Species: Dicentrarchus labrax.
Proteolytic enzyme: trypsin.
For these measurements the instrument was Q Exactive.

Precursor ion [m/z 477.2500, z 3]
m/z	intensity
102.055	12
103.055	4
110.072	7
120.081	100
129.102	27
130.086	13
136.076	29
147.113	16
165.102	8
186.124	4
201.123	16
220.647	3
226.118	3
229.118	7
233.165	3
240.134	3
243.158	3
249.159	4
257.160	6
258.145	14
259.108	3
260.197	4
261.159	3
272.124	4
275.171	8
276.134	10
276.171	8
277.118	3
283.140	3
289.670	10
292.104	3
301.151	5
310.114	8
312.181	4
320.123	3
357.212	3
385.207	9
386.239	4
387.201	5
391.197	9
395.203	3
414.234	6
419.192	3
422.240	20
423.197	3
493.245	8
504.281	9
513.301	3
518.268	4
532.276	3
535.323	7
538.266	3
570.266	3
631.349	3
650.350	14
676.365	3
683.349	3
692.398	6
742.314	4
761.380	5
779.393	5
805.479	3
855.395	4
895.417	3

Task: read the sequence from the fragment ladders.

The precursor is at m/z 477.2500, its charge is 3+, and its neutral mass is 1428.728 Da.

y series, C-terminal residue first, counted from water plus a proton (19.018):
y1 147.113: +128.095 = K
y2 275.171: +128.058 = Q
y3 422.240: +147.069 = F
y4 535.323: +113.083 = L/I
y5 650.350: +115.027 = D
y6 779.393: +129.043 = E
Delta (MH+ - last y): 650.34 = a gap, not read here

b series, N-terminal residue first, counted from a proton (1.007):
b2 276.171: +275.164 = perhaps F + K (order unknown)
b3 391.197: +115.026 = D
b4 504.281: +113.084 = L/I
b? 895.417: +391.136 = a gap, not read here

Between the cleavages of b 504.281 and y 779.393, by the precursor mass: 147.07 = F

These steps get as far as [275.164]DLFEDLFQK, leaving the gaps open. L is written for L/I.

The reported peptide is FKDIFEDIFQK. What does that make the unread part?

Gap 275.164 -> FK (275.163)
Total: 1428.729 Da calculated, 1428.728 Da from the precursor.

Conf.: confident, 99%
Peak identities: 120.081 immonium F; 129.102 y1-H2O+; 422.240 y3+; 147.113 y1+; 201.123 internal DI-CO; 258.145 y2-NH3+; 650.350 y5+; 130.086 y1-NH3+; 102.055 immonium E; 276.134 internal FQ; 391.197 b3+; 504.281 b4+; 276.171 b2+; 275.171 y2+; 535.323 y4+; 229.118 internal DI; 257.160 y2-H2O+; 779.393 y6+; 761.380 y6-H2O+; 233.165 internal IF-CO; 895.417 b7+; 357.212 internal KDI; 277.118 internal FE; 261.159 internal IF; 259.108 internal FE-H2O